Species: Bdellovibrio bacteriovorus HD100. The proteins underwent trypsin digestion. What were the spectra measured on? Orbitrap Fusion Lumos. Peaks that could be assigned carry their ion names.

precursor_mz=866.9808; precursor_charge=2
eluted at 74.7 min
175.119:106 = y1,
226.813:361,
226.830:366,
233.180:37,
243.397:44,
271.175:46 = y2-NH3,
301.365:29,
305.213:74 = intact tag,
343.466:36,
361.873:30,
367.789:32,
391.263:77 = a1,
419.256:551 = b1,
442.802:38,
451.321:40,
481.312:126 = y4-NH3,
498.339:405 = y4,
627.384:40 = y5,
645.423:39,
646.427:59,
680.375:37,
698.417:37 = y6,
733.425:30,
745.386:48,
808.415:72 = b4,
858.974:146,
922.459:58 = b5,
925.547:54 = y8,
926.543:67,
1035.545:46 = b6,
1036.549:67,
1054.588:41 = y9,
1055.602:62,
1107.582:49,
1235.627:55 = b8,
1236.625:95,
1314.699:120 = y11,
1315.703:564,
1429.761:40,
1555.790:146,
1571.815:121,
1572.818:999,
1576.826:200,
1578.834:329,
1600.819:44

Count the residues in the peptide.
Peptide length = 12 residues.

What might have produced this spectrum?
[+304.2071]-NPYENLAEPLIR, firm, 99%

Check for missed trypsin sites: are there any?
The peptide contains none.

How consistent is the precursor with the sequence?
The theoretical value, m/z 866.9813, yields a relative error of -0.6 ppm.

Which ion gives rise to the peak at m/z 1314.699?
The peak at m/z 1314.699 is the ion y11, which here means the last 11 residues (PYENLAEPLIR), charge 1+.